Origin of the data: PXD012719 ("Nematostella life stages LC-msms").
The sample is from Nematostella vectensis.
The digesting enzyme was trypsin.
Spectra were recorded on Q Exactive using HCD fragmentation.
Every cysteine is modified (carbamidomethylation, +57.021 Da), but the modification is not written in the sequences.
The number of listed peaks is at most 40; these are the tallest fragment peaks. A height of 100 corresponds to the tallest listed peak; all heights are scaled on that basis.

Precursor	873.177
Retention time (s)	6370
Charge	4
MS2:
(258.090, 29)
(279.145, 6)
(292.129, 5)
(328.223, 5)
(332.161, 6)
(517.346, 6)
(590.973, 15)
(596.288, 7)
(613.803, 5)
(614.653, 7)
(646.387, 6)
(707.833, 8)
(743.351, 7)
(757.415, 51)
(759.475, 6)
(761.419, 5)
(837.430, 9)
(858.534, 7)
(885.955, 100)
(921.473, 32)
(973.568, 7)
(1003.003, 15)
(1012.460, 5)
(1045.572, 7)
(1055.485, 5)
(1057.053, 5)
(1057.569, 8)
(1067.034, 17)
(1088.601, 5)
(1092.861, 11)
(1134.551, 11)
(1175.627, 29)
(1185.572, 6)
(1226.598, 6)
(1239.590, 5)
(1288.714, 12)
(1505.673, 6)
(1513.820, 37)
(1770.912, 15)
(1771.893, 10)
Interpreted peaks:
mz,ion
517.346,y_4
646.387,y_5 +E
759.475,y_6 +L
858.534,y_7 +V
973.568,y_8 +D
1088.601,y_9 +D
1175.627,y_10 +S
1288.714,y_11 +I
1513.820,y_13 +PQ
757.415,y_13^2
837.430,y_14^2 +C
1770.912,y_15 +P
885.955,y_15^2
590.973,y_15^3
921.473,y_16^2 +A
614.653,y_16^3
1003.003,y_17^2 +Y
1067.034,y_19^2 +GA
328.223,b_3 +TLL
1226.598,b_13
613.803,b_13^2
707.833,b_15^2 +MG
743.351,b_16^2 +A
258.090,int. PC
292.129,int. GAY
332.161,int. YAP
596.288,int. PCPQI
Proposed sequence: TLLDGDKGPNTGGMGAYAPCPQISDDVLETIKR
Confidence: 0.99
Other candidates: none
Modifications: only the fixed ones
Explained intensity: 83%
Source protein: Trifunctional purine biosynthetic protein adenosine-3 (NEMVEDRAFT_v1g114087, A7SD96)
Protein's organism: Nematostella vectensis
Precursor neutral mass: 3488.679 Da
Order not fixed by the main ion series: T1-L3, D4-G13, P21-Q22, T30-R33